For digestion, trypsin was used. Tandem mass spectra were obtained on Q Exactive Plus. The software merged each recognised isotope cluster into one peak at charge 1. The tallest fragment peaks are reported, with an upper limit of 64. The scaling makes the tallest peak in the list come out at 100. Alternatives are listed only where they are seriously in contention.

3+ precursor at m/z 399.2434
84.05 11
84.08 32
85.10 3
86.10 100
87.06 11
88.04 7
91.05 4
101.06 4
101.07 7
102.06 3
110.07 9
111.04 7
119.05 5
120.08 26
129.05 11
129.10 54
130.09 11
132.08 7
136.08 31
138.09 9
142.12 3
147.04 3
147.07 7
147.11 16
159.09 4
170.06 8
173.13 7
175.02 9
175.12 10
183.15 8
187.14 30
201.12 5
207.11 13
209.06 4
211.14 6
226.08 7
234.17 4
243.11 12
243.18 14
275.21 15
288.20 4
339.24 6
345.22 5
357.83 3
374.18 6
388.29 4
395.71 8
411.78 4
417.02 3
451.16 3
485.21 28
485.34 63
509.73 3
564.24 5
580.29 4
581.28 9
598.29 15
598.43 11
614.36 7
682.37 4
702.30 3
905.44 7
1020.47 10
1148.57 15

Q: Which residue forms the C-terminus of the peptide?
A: Lysine, K.

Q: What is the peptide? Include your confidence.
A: NQNQLLPLKK
How sure: 99%

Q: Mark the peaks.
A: 147.11: y1, 275.21: y2, 388.29: y3, 485.34: y4, 243.18: y4^2, 598.43: y5, 243.11: b2, 485.21: b4, 598.29: b5, 129.10: y1-H2O, 130.09: y1-NH3, 411.78: y7-NH3^2, 226.08: b2-NH3, 87.06: a1, 183.15: int LP-CO, 211.14: int LP, 339.24: int PLK, 84.05: Q-NH3 immonium, 84.08: K-NH3 immonium, 86.10: L/I immonium, 101.07: Q immonium

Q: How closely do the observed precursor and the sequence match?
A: The m/z should be 399.2434 in theory, so the error is -0.1 ppm.

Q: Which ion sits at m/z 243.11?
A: m/z 243.11 is assigned as b2, that is, the first 2 residues (NQ), charge 1+.

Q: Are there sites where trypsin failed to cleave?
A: Total missed: 1 (after K9).

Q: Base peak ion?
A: m/z 86.10 is due to L/I immonium, that is, the immonium ion of leucine or isoleucine.